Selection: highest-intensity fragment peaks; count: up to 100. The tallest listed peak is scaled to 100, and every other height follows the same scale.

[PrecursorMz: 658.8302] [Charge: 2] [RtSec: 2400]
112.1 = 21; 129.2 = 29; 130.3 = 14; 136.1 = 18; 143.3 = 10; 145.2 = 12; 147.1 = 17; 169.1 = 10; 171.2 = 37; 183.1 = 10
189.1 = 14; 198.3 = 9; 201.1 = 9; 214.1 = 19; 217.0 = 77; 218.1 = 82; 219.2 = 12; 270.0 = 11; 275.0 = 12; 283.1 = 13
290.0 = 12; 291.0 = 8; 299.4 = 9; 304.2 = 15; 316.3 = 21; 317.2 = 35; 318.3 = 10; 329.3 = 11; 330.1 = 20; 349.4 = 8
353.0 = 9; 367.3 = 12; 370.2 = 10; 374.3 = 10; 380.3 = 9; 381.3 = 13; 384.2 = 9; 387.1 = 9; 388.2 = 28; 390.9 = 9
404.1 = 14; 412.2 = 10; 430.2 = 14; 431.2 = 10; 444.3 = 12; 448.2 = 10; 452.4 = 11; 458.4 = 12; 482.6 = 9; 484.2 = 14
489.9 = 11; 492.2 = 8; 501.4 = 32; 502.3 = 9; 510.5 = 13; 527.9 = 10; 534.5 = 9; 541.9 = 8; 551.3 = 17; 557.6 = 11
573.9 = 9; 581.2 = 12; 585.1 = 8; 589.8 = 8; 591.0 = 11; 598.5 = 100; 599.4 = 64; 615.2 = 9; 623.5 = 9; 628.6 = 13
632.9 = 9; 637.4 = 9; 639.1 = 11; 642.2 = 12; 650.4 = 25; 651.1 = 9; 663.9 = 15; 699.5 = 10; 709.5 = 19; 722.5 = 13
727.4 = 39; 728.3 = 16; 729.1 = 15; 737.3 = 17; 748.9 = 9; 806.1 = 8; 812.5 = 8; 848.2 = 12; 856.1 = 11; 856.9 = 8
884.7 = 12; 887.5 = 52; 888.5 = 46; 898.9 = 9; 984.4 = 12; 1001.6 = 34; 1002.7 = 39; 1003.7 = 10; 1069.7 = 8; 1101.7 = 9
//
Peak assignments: {"y1 +K": 147.1, "y2 +A": 218.1, "y3 +V": 317.2, "y4 +A": 388.2, "y5 +L": 501.4, "y6 +P": 598.5, "y7 +E": 727.4, "y8 +C(cam)": 887.5, "y9 +N": 1001.6, "b2 +TD": 217.0, "b3 +V": 316.3, "b4 +N": 430.2, "y2-17": 201.1, "y4-18": 370.2, "y10-18^2+": 541.9, "b4-18": 412.2, "a2": 189.1, "y5 isotope": 502.3, "y7 isotope": 728.3}
Peptide: TDVNC(cam)EPLAVAK, 99%
Modifications: carbamidomethylation on C5
Molecular formula: C55H93N15O20S
Precursor mass error: +1.2 ppm
Bonds covered: 10 of 11
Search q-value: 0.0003
Order taken from the database: T1-D2

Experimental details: The sample analysed here came from Methylorubrum extorquens PA1. Sample details: strain: PA1; material: bacterial cells. Proteins were subjected to digestion with trypsin. Which instrument and fragmentation? Orbitrap Fusion and HCD. Fragment masses are of low resolution, good to about 0.5 m/z.